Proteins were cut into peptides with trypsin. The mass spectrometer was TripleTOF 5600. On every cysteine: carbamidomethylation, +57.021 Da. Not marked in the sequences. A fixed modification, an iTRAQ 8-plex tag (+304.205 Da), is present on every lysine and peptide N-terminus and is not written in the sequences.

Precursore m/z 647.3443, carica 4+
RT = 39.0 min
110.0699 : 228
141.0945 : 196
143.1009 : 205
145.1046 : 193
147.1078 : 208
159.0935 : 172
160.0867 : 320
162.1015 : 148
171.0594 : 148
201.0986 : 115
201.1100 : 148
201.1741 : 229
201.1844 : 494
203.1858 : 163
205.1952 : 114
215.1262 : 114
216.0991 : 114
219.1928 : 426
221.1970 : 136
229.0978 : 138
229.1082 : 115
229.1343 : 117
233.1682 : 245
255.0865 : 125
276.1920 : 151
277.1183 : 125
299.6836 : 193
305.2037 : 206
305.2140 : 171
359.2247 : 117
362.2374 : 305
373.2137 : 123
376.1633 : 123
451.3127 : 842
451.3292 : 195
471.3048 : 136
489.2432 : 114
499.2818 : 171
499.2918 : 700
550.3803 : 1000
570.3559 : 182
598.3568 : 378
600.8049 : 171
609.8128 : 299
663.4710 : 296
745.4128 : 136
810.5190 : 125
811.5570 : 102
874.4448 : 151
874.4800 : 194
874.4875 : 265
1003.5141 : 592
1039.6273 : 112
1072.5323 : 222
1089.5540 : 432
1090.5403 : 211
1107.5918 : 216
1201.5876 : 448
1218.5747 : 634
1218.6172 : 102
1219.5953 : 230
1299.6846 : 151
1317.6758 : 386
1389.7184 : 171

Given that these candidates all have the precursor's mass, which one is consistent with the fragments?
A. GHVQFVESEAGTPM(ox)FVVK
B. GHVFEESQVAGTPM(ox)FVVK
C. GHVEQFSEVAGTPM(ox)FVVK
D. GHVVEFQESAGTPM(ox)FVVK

B - GHVFEESQVAGTPM(ox)FVVK. Ion matches (b and y): 7 for A, 13 for B, 10 for C and 7 for D.

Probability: 0.99
Peak assignments: 110.0699 -> imm. H; 216.0991 -> int(SQ); 277.1183 -> int(FE); 299.6836 -> b3++; 305.2140 -> whole tag; 362.2374 -> b1; 373.2137 -> b4++; 451.3127 -> y1; 471.3048 -> a2; 499.2918 -> b2; 550.3803 -> y2; 570.3559 -> a3; 598.3568 -> b3; 600.8049 -> b8-H2O++; 609.8128 -> b8++; 874.4800 -> b5; 1003.5141 -> b6; 1072.5323 -> b7-H2O; 1090.5403 -> b7; 1201.5876 -> b8-NH3; 1218.6172 -> b8; 1299.6846 -> b9-H2O; 1317.6758 -> b9